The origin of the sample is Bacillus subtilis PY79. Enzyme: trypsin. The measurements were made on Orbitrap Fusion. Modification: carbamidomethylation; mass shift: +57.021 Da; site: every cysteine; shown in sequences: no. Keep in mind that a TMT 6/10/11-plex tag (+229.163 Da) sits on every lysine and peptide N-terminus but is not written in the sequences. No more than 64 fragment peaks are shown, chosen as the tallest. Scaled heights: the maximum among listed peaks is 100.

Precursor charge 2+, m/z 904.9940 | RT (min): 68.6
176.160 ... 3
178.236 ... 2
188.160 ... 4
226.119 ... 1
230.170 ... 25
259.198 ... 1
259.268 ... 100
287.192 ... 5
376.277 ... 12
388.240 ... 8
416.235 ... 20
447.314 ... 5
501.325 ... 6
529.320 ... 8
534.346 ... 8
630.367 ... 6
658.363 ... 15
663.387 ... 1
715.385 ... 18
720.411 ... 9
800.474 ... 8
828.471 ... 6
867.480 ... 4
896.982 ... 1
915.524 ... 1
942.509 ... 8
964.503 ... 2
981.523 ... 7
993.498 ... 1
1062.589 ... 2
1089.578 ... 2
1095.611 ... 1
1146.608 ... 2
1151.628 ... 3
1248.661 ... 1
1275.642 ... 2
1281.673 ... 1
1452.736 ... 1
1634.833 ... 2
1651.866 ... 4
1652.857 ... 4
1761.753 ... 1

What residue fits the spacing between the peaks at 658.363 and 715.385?
The difference is 57.022, which corresponds to glycine (G), residue mass 57.021.

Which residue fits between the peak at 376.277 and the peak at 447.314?
It works out to 71.037, which fits alanine (A) (residue mass 71.037).

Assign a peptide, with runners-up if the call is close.
1. GELEGINFGESAK, firm, 99%

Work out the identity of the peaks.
{"230.17": "cleaved tag", "259.20": "a1+", "287.19": "b1+", "376.28": "y1+", "388.24": "a2+", "416.24": "b2+", "447.31": "y2+", "501.33": "a3+", "529.32": "b3+", "534.35": "y3+", "630.37": "a4+", "658.36": "b4+", "663.39": "y4+", "715.39": "b5+", "720.41": "y5+", "800.47": "a6+", "828.47": "b6+", "867.48": "y6+", "942.51": "b7+", "964.50": "y7-NH3+", "981.52": "y7+", "1089.58": "b8+", "1146.61": "b9+", "1151.63": "y9+", "1275.64": "b10+"}

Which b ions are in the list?
b1, b2, b3, b4, b5, b6, b7, b8, b9 and b10.

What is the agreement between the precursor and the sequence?
Since the calculated m/z is 904.9934, the error works out to +0.7 ppm.

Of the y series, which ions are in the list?
y1, y2, y3, y4, y5, y6, y7 and y9.